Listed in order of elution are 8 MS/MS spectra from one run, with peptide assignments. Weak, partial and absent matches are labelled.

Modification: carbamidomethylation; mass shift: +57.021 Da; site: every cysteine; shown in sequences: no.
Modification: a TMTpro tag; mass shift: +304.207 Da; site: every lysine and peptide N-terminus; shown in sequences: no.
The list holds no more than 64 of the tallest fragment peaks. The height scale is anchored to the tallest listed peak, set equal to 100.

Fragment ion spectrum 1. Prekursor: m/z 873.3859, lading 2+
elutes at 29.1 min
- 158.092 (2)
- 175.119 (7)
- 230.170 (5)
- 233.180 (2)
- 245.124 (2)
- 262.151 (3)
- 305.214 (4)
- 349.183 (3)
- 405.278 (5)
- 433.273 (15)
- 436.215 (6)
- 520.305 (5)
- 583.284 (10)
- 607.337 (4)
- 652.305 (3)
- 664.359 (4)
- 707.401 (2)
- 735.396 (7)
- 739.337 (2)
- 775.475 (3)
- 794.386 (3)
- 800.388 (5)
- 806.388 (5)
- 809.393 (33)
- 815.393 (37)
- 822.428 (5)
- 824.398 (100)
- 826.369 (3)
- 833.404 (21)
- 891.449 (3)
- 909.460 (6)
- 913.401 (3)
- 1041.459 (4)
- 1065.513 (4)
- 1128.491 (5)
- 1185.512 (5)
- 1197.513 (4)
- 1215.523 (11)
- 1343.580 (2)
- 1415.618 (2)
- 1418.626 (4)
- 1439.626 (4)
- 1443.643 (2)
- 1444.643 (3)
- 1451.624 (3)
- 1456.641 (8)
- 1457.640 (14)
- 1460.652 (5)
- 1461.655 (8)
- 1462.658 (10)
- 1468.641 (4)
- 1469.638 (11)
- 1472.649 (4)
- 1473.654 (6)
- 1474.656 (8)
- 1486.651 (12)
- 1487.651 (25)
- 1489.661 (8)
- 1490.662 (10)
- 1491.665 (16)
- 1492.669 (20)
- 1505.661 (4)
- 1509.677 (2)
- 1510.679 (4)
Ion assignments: 158.092 (y1-NH3) | 175.119 (y1) | 245.124 (y2-NH3) | 262.151 (y2) | 305.214 (tag ion) | 349.183 (y3) | 405.278 (a1) | 433.273 (b1) | 436.215 (y4) | 520.305 (b2) | 583.284 (y5) | 607.337 (b3) | 652.305 (y6-H3PO4) | 664.359 (b4) | 707.401 (a5) | 735.396 (b5) | 739.337 (y7-H3PO4) | 822.428 (b6) | 824.398 (parent-H3PO4^2) | 826.369 (y8-H3PO4) | 891.449 (b7-H2O) | 909.460 (b7) | 913.401 (y9-H3PO4) | 1041.459 (y11-H3PO4) | 1065.513 (b9-H3PO4) | 1128.491 (y12-H3PO4) | 1215.523 (y13-H3PO4)
Likeliest peptide: QSSGASSSS(+79.97)FSSSR, probable, 90% or QSSGASSS(+79.97)SFSSSR, unlikely, 5%
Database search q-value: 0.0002
Protein match: ATP-dependent RNA helicase DDX3X (Ddx3x, Q62167)
Taxon: Mus musculus

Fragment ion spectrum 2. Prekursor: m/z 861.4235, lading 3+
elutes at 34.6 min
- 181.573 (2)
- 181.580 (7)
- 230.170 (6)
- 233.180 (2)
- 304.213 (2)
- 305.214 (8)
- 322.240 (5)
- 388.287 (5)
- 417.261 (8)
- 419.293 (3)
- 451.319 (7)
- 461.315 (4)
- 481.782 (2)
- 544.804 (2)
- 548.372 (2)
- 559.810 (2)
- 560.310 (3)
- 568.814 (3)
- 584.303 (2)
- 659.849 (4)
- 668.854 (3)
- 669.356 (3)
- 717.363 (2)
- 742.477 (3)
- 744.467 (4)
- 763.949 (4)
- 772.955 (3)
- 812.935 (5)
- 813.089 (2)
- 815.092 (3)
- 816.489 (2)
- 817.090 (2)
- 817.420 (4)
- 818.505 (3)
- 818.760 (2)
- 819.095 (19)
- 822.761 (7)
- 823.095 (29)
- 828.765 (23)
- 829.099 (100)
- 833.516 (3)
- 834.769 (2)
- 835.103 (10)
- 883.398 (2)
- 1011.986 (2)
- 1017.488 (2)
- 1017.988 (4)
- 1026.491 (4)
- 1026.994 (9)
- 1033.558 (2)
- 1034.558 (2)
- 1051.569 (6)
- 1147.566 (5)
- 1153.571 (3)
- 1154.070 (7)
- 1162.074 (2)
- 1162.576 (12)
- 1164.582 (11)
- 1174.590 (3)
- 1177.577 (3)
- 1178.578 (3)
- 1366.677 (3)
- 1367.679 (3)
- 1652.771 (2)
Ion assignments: 304.213 (y2^2) | 305.214 (tag ion) | 417.261 (y4^2) | 451.319 (y1) | 461.315 (b1) | 481.782 (y5^2) | 559.810 (y7-H3PO4^2) | 560.310 (y7-H3PO4^2 iso1) | 659.849 (y9-H3PO4^2) | 717.363 (y10-H3PO4^2) | 744.467 (b4-H2O) | 816.489 (y4-NH3) | 828.765 (parent-H3PO4^3) | 833.516 (y4) | 1017.488 (b16-H3PO4^2) | 1017.988 (b16-H3PO4^2 iso1) | 1033.558 (b7-H2O) | 1034.558 (b7-H2O iso1) | 1051.569 (b7) | 1366.677 (b10) | 1367.679 (b10 iso1)
Likeliest peptide: RSLTSSDDAESS(+79.97)EPERK, possible, 50% or RSLTSSDDAES(+79.97)SEPERK, possible, 45%
Protein match: Biorientation of chromosomes in cell division protein 1-like 1 (Bod1l, E9Q6J5)
Taxon: Mus musculus

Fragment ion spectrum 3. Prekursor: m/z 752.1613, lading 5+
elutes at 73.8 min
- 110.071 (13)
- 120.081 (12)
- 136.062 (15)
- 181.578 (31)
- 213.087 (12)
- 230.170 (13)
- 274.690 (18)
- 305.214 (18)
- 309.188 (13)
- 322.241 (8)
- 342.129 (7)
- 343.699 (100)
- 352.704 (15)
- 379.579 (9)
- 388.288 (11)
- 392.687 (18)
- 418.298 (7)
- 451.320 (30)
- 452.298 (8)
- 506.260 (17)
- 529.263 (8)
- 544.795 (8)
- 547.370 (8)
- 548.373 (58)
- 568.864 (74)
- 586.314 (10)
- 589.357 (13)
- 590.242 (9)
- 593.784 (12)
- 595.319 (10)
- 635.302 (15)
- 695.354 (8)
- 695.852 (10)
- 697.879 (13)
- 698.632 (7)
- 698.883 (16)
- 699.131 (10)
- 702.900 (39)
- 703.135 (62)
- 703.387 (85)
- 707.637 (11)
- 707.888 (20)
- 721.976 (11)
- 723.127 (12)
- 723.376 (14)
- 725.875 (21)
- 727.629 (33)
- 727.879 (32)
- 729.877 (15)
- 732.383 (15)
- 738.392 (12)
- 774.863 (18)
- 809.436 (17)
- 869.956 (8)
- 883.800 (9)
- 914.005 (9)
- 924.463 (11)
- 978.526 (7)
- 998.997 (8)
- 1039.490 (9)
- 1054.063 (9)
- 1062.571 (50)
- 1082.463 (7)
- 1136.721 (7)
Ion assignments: 110.071 (Imm-H) | 120.081 (Imm-F) | 274.690 (y2^2) | 305.214 (tag ion) | 342.129 (PDE internal) | 379.579 (y7^3) | 451.320 (y1) | 452.298 (PRVV internal) | 529.263 (b6^2) | 544.795 (b7-H3PO4^2) | 548.373 (y2) | 568.864 (y7^2) | 589.357 (PRVVH internal) | 593.784 (b7^2) | 595.319 (b8-H3PO4^2) | 635.302 (b8-H2O^2) | 725.875 (b10-H3PO4^2) | 774.863 (b10^2) | 869.956 (y12^2) | 998.997 (y14^2) | 1136.721 (y7)
Likeliest peptide: RVS(+79.97)VCAETFNPDEEEEDNDPRVVHPK, probable, 90%
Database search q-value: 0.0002
Protein match: cAMP-dependent protein kinase type II-alpha regulatory subunit (Prkar2a, P12367)
Taxon: Mus musculus

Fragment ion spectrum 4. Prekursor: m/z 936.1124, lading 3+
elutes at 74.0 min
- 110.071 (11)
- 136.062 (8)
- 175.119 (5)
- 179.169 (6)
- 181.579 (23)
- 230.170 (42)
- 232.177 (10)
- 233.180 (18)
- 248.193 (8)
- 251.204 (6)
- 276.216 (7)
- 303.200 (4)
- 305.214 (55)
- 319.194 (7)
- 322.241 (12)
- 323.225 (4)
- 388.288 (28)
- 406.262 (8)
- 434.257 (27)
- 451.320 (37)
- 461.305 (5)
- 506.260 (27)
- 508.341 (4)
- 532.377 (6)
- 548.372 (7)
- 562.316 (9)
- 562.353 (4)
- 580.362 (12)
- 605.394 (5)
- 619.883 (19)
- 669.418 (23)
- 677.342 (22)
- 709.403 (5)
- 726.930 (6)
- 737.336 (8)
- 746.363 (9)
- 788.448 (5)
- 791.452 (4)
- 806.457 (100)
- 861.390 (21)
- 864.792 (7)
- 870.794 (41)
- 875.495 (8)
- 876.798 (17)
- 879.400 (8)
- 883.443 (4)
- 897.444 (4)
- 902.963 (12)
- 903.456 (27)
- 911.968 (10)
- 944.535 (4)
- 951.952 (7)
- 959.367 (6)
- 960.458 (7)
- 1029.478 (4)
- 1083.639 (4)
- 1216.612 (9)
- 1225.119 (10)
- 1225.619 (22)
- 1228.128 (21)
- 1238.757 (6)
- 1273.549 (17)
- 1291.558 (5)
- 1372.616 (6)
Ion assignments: 305.214 (tag ion) | 406.262 (a1) | 434.257 (b1) | 451.320 (y1) | 532.377 (VK internal) | 562.316 (b2) | 562.353 (y2-H2O) | 580.362 (y2) | 619.883 (y5^2) | 669.418 (y6^2) | 677.342 (b3) | 709.403 (y3) | 726.930 (y7^2) | 746.363 (b4-H3PO4) | 788.448 (y4-H2O) | 791.452 (y8^2) | 806.457 (y4) | 861.390 (b5-H3PO4) | 875.495 (y10-H3PO4^2) | 903.456 (parent-H3PO4^3) | 951.952 (b11-H3PO4^2) | 959.367 (b5) | 960.458 (b6-H3PO4) | 1238.757 (y5)
Likeliest peptide: EQDS(+79.97)DVS(+79.97)EDVKPEEK, confident, 99%
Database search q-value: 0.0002
Protein match: SWI/SNF complex subunit SMARCC1 (Smarcc1, P97496)
Taxon: Mus musculus

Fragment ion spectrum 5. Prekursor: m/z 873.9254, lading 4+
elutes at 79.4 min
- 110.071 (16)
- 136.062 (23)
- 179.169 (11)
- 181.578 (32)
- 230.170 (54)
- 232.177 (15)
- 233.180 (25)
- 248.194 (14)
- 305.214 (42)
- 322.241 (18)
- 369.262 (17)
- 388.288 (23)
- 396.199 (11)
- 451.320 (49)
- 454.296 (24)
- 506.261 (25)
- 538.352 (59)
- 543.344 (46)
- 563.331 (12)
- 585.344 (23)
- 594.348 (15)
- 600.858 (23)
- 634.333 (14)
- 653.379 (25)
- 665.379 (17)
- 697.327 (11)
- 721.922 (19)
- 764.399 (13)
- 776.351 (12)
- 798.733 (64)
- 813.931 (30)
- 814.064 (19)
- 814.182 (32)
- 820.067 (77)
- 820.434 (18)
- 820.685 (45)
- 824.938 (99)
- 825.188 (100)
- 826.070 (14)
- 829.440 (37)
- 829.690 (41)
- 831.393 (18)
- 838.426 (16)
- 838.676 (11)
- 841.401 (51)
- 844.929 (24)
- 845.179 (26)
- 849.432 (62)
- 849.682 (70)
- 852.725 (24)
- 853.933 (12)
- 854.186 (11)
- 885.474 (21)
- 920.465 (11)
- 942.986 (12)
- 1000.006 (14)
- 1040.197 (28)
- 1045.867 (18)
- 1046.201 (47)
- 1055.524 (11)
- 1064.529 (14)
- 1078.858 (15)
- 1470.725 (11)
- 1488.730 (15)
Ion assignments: 305.214 (tag ion) | 369.262 (b1^2) | 451.320 (y1) | 454.296 (b3-H3PO4^2) | 538.352 (y2) | 543.344 (y4^2) | 585.344 (b5-H3PO4^2) | 600.858 (y5^2) | 634.333 (b5^2) | 653.379 (y3) | 665.379 (y6^2) | 721.922 (y7^2) | 764.399 (b8-H3PO4^2) | 849.432 (parent-H3PO4^4) | 849.682 (parent-H3PO4^4 iso1) | 885.474 (y10-H3PO4^2) | 942.986 (y11-H3PO4^2) | 1000.006 (y12-H3PO4^2) | 1064.529 (y13-H3PO4^2)
Likeliest peptide: KTS(+79.97)FDENDS(+79.97)EELEDKDSK, probable, 85% or KT(+79.97)SFDENDS(+79.97)EELEDKDSK, unlikely, 15%
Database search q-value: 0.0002
Protein match: Eukaryotic translation initiation factor 5B (Eif5b, Q05D44)
Taxon: Mus musculus

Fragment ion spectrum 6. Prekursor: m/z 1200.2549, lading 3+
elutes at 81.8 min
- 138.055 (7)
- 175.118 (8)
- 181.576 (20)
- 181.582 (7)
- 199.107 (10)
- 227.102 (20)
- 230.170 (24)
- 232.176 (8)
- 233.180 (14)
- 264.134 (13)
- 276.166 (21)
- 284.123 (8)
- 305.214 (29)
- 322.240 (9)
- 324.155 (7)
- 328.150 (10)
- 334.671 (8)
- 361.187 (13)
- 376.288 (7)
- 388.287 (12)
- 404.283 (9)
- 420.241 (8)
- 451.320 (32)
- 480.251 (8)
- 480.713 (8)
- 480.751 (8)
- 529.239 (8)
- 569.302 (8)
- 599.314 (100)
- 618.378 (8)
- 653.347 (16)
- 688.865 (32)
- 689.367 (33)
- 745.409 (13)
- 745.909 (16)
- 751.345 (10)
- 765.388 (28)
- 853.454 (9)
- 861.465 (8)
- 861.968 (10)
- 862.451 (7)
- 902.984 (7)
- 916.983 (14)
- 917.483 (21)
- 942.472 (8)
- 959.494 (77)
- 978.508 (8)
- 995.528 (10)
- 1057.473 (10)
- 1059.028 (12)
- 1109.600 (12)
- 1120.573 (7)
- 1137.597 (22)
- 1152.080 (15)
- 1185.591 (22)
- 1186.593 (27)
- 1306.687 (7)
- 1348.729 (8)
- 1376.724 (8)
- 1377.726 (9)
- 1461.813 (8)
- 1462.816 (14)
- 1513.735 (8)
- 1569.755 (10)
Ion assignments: 175.118 (y1) | 199.107 (TP internal) | 227.102 (EP internal) | 276.166 (y2) | 284.123 (GPE internal) | 305.214 (tag ion) | 324.155 (PEP internal) | 328.150 (PET internal) | 334.671 (y6-H3PO4^2) | 480.251 (y9-H3PO4^2) | 480.713 (y8^2) | 480.751 (y9-H3PO4^2 iso1) | 529.239 (y9^2) | 569.302 (b8^2) | 599.314 (y5) | 653.347 (b10^2) | 688.865 (b11^2) | 689.367 (b11^2 iso1) | 745.409 (b12^2) | 745.909 (b12^2 iso1) | 765.388 (y7-H3PO4) | 916.983 (b16^2) | 917.483 (b16^2 iso1) | 959.494 (y9-H3PO4) | 1057.473 (y9) | 1109.600 (a8) | 1120.573 (b8-NH3) | 1137.597 (b8) | 1185.591 (y11-H3PO4) | 1186.593 (y11-H3PO4 iso1) | 1348.729 (a11) | 1376.724 (b11) | 1377.726 (b11 iso1) | 1569.755 (y15-H3PO4)
Likeliest peptide: AFRGQGSEPAAITGGQVGPETPEPPPS(+79.97)PPETR, probable, 90%
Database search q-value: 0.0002
Protein match: EH domain-binding protein 1-like protein 1 (Ehbp1l1, Q99MS7)
Taxon: Mus musculus

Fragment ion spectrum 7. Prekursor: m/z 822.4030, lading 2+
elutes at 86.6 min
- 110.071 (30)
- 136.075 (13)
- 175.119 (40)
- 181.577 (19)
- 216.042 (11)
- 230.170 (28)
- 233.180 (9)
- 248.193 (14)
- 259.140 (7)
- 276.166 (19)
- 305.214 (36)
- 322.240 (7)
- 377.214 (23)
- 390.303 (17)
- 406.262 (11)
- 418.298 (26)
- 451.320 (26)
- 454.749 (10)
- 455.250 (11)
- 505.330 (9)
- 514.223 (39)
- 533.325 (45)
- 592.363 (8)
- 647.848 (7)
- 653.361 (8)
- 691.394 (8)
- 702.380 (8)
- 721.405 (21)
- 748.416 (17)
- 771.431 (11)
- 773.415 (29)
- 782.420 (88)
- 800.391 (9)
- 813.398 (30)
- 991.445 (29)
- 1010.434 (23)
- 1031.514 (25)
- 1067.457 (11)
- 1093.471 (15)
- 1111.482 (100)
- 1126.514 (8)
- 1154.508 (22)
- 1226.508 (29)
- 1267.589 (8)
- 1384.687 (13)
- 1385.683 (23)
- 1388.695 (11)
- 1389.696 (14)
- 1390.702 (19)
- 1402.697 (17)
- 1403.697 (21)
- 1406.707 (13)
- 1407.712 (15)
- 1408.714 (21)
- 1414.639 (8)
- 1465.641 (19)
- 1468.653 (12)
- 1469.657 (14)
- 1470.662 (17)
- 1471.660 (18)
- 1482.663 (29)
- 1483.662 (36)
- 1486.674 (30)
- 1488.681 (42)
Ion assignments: 136.075 (Imm-Y) | 175.119 (y1) | 216.042 (Imm-Y(ph)) | 259.140 (y2-NH3) | 276.166 (y2) | 305.214 (tag ion) | 377.214 (y3) | 390.303 (a1) | 418.298 (b1) | 505.330 (a2) | 533.325 (b2) | 653.361 (y5) | 691.394 (b4) | 748.416 (b5) | 773.415 (parent-H3PO4^2) | 813.398 (parent-H2O^2) | 991.445 (b6) | 1010.434 (y8) | 1093.471 (y9-H2O) | 1111.482 (y9) | 1126.514 (a7) | 1154.508 (b7) | 1226.508 (y10) | 1267.589 (b8)
Likeliest peptide: LDTGGY(+79.97)YITTR, confident, 99%
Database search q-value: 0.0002
Protein match: Tyrosine-protein kinase Fgr (Fgr, P14234)
Taxon: Mus musculus

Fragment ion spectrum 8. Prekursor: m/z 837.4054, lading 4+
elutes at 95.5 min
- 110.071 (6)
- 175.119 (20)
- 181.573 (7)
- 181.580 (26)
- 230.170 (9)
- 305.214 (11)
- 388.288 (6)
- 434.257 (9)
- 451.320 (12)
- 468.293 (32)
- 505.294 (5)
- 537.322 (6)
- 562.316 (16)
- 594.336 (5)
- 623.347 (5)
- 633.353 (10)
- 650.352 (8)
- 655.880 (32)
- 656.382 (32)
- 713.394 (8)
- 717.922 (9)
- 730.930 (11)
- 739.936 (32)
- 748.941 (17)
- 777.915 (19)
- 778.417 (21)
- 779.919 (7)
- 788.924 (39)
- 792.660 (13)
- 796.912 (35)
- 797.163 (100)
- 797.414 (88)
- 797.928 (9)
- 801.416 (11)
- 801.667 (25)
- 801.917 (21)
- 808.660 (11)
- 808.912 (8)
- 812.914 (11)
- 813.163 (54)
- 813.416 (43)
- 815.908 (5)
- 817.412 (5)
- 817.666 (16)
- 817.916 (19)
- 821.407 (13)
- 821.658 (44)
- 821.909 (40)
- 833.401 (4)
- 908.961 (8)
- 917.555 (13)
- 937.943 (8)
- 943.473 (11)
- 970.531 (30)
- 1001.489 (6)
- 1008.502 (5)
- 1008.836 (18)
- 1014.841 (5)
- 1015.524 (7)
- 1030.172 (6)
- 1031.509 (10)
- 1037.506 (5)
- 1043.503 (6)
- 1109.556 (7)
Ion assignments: 175.119 (y1) | 305.214 (tag ion) | 434.257 (b1) | 505.294 (b2) | 633.353 (b3) | 655.880 (y12^2) | 656.382 (y12^2 iso1) | 713.394 (y13^2) | 777.915 (y14^2) | 778.417 (y14^2 iso1) | 812.914 (parent-H3PO4^4) | 821.407 (parent-CH4SO^4) | 821.658 (parent-CH4SO^4 iso1) | 821.909 (parent-CH4SO^4 iso2) | 908.961 (y16^2) | 943.473 (y17-H3PO4^2) | 970.531 (y9)
Likeliest peptide: EAQVNVRM(+15.99)DS(+79.97)FDEDLARPSGLLAQER, probable, 90%
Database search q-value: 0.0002
Protein match: Thyroid hormone receptor-associated protein 3 (Thrap3, Q569Z6)
Taxon: Mus musculus

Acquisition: This one is from Mus musculus. Experimental condition: material: bone marrow-derived macrophages. The protein sample was treated with trypsin for digestion. Mass spectrometer: Orbitrap Eclipse. Fragmentation method: HCD.